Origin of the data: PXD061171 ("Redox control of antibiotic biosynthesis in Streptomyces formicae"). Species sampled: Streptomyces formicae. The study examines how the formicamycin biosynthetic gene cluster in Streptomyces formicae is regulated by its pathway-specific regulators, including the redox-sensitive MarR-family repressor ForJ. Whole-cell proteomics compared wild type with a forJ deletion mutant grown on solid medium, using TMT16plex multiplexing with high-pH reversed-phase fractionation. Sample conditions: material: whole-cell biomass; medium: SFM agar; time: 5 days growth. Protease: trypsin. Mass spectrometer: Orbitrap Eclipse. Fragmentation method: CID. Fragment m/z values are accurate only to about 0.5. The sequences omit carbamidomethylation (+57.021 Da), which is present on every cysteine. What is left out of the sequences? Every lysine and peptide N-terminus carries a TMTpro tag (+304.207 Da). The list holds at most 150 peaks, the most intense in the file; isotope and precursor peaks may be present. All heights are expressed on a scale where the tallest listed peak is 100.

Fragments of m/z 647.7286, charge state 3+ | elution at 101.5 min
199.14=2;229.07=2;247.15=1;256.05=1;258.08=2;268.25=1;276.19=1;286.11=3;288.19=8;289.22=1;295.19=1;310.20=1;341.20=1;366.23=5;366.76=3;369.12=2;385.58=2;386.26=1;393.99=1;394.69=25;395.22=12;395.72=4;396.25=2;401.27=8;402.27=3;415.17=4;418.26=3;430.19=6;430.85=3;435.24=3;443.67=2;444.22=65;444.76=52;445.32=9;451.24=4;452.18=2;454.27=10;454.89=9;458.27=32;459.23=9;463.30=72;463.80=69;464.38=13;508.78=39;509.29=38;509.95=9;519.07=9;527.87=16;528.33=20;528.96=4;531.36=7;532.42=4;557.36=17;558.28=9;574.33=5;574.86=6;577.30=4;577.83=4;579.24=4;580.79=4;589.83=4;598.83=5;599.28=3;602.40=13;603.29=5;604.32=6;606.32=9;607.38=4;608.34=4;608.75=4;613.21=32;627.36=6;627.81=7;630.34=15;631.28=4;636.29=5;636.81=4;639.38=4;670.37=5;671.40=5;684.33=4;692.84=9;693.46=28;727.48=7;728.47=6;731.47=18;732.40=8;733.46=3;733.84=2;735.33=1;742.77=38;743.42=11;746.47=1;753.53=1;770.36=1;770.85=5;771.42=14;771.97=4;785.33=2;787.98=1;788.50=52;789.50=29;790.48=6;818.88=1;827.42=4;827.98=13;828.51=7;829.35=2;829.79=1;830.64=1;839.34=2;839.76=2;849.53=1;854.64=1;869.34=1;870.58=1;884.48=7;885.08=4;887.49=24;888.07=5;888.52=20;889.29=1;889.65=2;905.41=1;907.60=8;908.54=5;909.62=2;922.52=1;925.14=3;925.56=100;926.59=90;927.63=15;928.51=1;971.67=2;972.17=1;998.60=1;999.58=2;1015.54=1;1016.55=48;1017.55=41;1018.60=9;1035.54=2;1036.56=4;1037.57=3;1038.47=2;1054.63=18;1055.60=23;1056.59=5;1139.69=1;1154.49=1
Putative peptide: LLAEGVEPTGLVGLLR
Posterior probability: 99%
PTMs: only the fixed ones; Elemental formula: C82[13C]7H154N20[15N]2O25; Precursor error: +0.4 ppm; Cleavages seen: 14 of 15; Neutral mass: 1940.164 Da; Order not fixed by the main ion series: L15-R16
Peak identities:
y2 288.19
b5(2+) 394.69
y3 401.27
b1 418.26
b6(2+) 444.22
y9-H2O(2+) 454.27
y4 458.27
y4 iso1 459.23
y9(2+) 463.30
b7(2+) 508.78
y10(2+) 527.87
b2 531.36
y5 557.36
y11(2+) 577.30
b3 602.40
b3 iso1 603.29
y12(2+) 606.32
b10(2+) 636.29
b11(2+) 692.84
y7 727.48
b4 731.47
b4 iso1 732.40
b12(2+) 742.77
b13(2+) or b5-NH3 771.42
b5 788.50
b5 iso1 789.50
b14(2+) 827.98
y8 828.51
y8 iso1 829.35
b6 887.49
y9-H2O 907.60
y9 925.56
b7 1016.55
y10 1054.63